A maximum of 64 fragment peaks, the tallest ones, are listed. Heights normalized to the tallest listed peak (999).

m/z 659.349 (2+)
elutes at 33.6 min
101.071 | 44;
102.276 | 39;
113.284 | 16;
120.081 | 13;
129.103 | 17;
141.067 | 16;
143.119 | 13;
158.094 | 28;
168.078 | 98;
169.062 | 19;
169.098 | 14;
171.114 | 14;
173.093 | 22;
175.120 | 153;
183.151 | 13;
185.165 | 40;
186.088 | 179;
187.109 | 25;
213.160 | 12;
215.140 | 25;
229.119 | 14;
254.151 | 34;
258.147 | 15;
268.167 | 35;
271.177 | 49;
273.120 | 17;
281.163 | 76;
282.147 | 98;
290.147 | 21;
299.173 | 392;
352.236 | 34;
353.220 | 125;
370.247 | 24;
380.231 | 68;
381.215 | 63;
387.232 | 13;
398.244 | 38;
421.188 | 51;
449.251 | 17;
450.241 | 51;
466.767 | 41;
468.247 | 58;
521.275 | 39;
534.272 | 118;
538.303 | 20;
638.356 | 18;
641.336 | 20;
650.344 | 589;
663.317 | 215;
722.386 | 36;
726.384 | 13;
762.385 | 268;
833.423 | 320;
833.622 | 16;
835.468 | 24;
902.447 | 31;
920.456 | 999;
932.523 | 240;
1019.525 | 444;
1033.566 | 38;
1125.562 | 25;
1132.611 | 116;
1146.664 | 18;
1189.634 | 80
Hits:
1. QGLVSAVELMDR [almost certain]
Modified residues: none
Bonds covered: 11 of 11
From protein: D-lactate dehydrogenase (cytochrome) (C3Y92_11995, A0A4P6HL31)
Protein positions: 301-312
Precursor neutral mass: 1316.683 Da
Order not shown by the fragments: none
Ion assignments:
- y_8, 920.456
- prec-H2O 2+, 650.344
- y_9, 1019.525
- b_3, 299.173
- y_7, 833.423
- y_6, 762.385
- y_5, 663.317
- b_2, 186.088
- y_1, 175.120
- y_4, 534.272
- y_10, 1132.611
- b_3-NH3, 282.147
- b_2-H2O, 168.078
- y_11, 1189.634
- b_3-H2O, 281.163
- b_4-H2O, 380.231
- b_4-NH3, 381.215
- b_5-NH3, 468.247
- y_3, 421.188
- a_3, 271.177
- a_1, 101.071
- int. LV-CO, 185.165
- b_4, 398.244
- y_8-H2O, 902.447
- a_2, 158.094
- int. VS, 187.109
- b_11-H2O, 1125.562
- a_4, 370.247
- y_2, 290.147
- b_6-H2O, 538.303
- b_2-NH3, 169.062
- b_7-NH3, 638.356
- y_2-NH3, 273.120
- int. VSA, 258.147
- int. VE, 229.119
- int. VS-H2O, 169.098
- int. GL, 171.114
- int. GL-CO, 143.119
- int. LV, 213.160
Probably co-isolated: ATLTPLAFEVTR/2 at m/z 659.88, with b_2 173.093, y_6 722.386, y_7 835.468, y_8 932.523, y_10 1146.664

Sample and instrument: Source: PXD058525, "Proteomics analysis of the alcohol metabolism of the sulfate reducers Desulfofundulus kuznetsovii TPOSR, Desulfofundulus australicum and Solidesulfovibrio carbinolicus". Recorded for this sample: material: cells; genotype: wild type; treatment: electron donor: methanol; dose: 20 mM; medium: sulfate basal medium with cobalt and vitamin B12; time: mid-exponential phase. The protease used was trypsin. The spectra come from Orbitrap Exploris 480, and fragmentation was by HCD.